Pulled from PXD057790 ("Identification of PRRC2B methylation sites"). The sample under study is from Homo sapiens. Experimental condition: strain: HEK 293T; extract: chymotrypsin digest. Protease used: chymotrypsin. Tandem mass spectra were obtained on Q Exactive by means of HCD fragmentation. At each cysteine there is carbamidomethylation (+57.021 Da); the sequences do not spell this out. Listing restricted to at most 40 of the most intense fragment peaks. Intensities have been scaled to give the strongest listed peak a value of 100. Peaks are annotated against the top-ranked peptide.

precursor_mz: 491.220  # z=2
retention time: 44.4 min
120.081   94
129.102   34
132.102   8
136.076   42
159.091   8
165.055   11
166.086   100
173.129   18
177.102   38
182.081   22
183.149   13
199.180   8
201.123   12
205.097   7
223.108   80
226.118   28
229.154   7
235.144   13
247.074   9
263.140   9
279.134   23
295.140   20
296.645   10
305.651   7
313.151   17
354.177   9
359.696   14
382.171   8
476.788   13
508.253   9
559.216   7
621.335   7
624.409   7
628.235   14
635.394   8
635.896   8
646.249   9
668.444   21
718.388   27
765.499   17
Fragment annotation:
166.086  y1 +F
223.108  y2 +G
247.074  b2 +MD
559.216  b5 +SPQ
646.249  b6 +S
205.097  y2-18
628.235  b6-18
295.140  int SPQ-18
313.151  int SPQ
120.081  imm. F
Putative peptide: MDSPQSIGF
ID confidence: 99%
Chemical formula: C42H64N10O15S
Calculated monoisotopic mass: 980.4273 Da
Share of listed intensity explained: 44%
Protein: Protein-L-isoaspartate(D-aspartate) O-methyltransferase (PCMT1, P22061)
Protein positions: 47-55
Taxon: Homo sapiens
Order not fixed by the main ion series: M1-D2, S3-Q5